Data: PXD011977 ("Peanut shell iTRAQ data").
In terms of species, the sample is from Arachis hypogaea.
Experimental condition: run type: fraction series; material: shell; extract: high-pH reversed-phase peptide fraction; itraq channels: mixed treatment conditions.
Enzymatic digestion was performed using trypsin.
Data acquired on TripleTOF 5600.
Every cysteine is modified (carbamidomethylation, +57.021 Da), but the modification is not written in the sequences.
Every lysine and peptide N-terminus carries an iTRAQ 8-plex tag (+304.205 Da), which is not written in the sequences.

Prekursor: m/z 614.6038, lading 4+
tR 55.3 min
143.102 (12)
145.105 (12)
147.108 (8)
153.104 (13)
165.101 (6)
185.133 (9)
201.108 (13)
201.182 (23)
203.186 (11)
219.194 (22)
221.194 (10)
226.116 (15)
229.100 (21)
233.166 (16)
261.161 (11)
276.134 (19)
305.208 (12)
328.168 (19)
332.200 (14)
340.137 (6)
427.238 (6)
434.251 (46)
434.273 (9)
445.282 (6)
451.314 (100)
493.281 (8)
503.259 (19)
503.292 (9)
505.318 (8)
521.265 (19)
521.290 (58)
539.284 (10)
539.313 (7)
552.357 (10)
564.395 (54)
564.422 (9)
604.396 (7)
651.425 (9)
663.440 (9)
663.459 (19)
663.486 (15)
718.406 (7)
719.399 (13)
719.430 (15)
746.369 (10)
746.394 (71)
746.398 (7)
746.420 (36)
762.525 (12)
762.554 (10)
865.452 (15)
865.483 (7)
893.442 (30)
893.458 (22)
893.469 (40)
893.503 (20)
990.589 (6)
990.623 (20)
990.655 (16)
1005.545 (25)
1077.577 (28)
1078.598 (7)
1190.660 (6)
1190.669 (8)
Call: ESPQFIALFQPMVVLK
ID confidence: 99%
Also possible: n/a
Elemental formula: C102[13C]14H187N25[15N]2O28S; Observed mass: 2454.386 Da; Residues the ladder does not order: P3-Q4, I6-A7, F9-Q10, P11-M12
Marked peaks:
305.208 intact tag
328.168 internal PMV
434.251 b1
451.314 y1
493.281 a2
521.290 b2
564.395 y2
663.459 y3
746.398 b4
762.525 y4
893.469 b5
990.623 y6
1077.577 b7
1190.669 b8